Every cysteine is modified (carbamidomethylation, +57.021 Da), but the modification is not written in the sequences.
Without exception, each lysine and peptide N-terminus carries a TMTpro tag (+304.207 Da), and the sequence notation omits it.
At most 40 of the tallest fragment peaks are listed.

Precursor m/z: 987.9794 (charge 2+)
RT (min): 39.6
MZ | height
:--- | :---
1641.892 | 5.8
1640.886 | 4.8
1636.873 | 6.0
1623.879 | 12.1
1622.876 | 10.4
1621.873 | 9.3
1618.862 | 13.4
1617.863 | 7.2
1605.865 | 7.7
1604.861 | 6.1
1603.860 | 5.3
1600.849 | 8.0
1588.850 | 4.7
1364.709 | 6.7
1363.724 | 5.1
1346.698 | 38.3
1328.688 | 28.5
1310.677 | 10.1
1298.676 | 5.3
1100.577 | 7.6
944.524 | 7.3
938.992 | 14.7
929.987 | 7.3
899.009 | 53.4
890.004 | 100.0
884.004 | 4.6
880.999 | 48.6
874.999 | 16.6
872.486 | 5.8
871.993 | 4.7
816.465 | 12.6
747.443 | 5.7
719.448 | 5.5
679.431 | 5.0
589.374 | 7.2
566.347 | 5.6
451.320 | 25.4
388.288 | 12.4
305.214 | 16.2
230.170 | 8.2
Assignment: QRSAS[Phospho]QSS[Phospho]LDK
P(correct): 45%
Other possibilities: QRSAS[Phospho]QS[Phospho]SLDK, probability 30%; QRSASQS[Phospho]S[Phospho]LDK, probability 5%; another sequence or form, probability 20%
Protein match: C-Jun-amino-terminal kinase-interacting protein 4 (Spag9, Q58A65)
Position in protein: 726-736
Measured neutral mass: 1973.944 Da
Fragment ions, taking the likeliest candidate:
m/z 451.320: y1
m/z 566.347: y2
m/z 679.431: y3
m/z 589.374: b2
m/z 747.443: b4
m/z 816.465: b5-H3PO4
m/z 944.524: b6-H3PO4
m/z 719.448: a4
m/z 938.992: parent-H3PO4^2
m/z 305.214: tag ion

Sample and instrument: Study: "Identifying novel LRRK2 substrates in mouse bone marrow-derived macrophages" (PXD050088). Derived from Mus musculus. Conditions of this sample: material: bone marrow-derived macrophages. The digest was prepared with trypsin. Fragmentation by HCD; spectra measured on Orbitrap Eclipse.